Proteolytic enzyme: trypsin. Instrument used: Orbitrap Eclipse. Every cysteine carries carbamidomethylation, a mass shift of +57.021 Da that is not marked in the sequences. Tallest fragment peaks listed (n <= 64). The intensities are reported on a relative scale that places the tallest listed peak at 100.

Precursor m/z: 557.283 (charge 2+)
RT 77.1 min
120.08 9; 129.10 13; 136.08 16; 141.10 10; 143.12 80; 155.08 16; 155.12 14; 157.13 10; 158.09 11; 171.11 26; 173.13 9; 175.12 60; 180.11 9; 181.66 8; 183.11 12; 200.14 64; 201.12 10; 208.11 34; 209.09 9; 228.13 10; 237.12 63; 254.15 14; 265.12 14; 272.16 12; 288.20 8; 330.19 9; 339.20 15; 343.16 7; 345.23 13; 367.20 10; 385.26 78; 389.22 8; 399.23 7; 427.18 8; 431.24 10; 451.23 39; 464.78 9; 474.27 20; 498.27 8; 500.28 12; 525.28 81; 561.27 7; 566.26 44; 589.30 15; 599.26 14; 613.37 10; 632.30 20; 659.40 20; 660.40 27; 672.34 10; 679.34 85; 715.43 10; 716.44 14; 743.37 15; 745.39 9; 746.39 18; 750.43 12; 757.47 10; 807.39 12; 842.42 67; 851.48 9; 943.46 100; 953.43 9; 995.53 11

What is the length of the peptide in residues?
9 amino acid residues.

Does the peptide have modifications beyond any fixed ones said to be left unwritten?
No, there is none to report.

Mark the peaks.
175.12	y1 +R
451.23	y3 +FE
566.26	y4 +D
679.34	y5 +I
842.42	y6 +Y
943.46	y7 +T
171.11	b2 +AV
272.16	b3 +T
158.09	y1-NH3
254.15	b3-H2O
143.12	a2
120.08	immonium F
136.08	immonium Y

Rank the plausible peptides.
{"AVTYIDFER": "99%"}
Apparently also in the isolation window: NINDGCGSTHLDPLR/3 at m/z 556.93, with b2 228.13, y2 288.20, y3 385.26, y4 500.28, y5 613.37, y6 750.43, y7 851.48, y9 995.53